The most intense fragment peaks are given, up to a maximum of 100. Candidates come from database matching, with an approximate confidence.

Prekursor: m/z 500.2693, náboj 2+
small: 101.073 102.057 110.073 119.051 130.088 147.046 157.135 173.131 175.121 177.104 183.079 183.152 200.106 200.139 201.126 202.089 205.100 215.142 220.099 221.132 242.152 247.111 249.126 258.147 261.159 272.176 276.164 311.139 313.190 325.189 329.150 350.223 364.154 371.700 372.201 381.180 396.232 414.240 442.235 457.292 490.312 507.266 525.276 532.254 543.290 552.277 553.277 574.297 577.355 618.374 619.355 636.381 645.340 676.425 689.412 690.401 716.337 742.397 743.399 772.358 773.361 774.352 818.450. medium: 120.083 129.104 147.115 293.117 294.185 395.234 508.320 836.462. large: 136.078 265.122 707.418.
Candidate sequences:
1. YEAQLTFK (confidence 0.99)
Modifications: none; Error: +16.7 ppm; Share of listed intensity explained: 80%; Backbone bonds with an ion: 7 of 7; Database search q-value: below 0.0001; Precursor neutral mass: 998.524 Da; Order not shown by the fragments: none
Fragment assignments:
147.115  y1
294.185  y2
395.234  y3
508.320  y4
636.381  y5
707.418  y6
836.462  y7
293.117  b2
364.154  b3
129.104  y1-H2O
130.088  y1-NH3
490.312  y4-H2O
618.374  y5-H2O
619.355  y5-NH3
689.412  y6-H2O
818.450  y7-H2O
265.122  a2
200.106  AQ internal
215.142  LT internal
221.132  TF-CO internal
242.152  QL internal
249.126  TF internal
311.139  EAQ-H2O internal
313.190  AQL internal
329.150  EAQ internal
414.240  AQLT internal
442.235  EAQL internal
101.073  imm. Q
102.057  imm. E
120.083  imm. F
136.078  imm. Y

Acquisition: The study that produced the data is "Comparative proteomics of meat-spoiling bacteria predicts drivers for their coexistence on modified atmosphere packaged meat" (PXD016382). Cells lysed in 8 M urea by bead beating, reduced (DTT), alkylated (chloroacetamide), trypsin digested, desalted; nanoLC C18 50 min gradient on Q Exactive HF-X, DDA, HCD, positive mode, label-free quantification. Sample details: material: bacterial cells; medium: meat simulation medium; time: exponential growth phase. The proteins had been digested by trypsin. Measured on Q Exactive HF-X (HCD).